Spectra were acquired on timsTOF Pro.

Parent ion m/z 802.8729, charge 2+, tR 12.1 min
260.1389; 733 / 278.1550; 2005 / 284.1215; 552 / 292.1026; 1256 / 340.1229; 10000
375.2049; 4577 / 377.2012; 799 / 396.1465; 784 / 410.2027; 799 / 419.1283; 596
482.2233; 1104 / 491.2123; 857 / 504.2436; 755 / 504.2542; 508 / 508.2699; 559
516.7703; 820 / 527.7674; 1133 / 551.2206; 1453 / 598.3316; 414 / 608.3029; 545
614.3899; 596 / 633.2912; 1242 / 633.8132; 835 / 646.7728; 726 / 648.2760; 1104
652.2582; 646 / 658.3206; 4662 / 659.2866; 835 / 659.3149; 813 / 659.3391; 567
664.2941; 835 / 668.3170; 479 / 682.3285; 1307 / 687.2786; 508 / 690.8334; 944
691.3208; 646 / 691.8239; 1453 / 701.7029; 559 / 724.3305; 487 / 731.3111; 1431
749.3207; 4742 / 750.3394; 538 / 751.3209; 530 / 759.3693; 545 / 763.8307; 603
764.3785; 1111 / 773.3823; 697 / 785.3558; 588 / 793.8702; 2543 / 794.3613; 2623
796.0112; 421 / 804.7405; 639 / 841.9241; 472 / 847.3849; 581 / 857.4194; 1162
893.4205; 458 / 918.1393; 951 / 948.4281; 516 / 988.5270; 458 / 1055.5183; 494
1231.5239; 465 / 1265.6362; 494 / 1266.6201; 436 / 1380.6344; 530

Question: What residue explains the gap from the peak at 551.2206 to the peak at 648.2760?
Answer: They sit 97.0554 apart, and that matches proline (P) (residue mass 97.0528).

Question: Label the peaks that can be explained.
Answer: 278.1550 = y2 +MK, 375.2049 = y3 +P, 504.2436 = y4 +E, 658.3206 = y6 +PG, 759.3693 = y7 +T, 527.7674 = y10++ +PTP, 1265.6362 = y12 +PN, 1380.6344 = y13 +D, 690.8334 = y13++, 340.1229 = b3 +HSD, 551.2206 = b5 +PN, 648.2760 = b6 +P, 749.3207 = b7 +T, 664.2941 = b13++, 731.3111 = b7-H2O, 793.8702 = precursor-H2O++, 794.3613 = precursor-NH3++, 284.1215 = int(PGE), 410.2027 = int(PNPT), 482.2233 = int(PTPGE), 608.3029 = int(PNPTPT)

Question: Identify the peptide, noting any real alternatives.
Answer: HSDPNPTPTPGEPMK
Estimated confidence: 99%

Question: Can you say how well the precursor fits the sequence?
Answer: With a calculated m/z of 802.8723, the error comes to +0.7 ppm.

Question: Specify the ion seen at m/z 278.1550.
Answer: At m/z 278.1550 the ion is y2, which denotes the last 2 residues (MK), charge 1+.

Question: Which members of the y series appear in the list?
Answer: y2, y3, y4, y6, y7, y10, y12 and y13.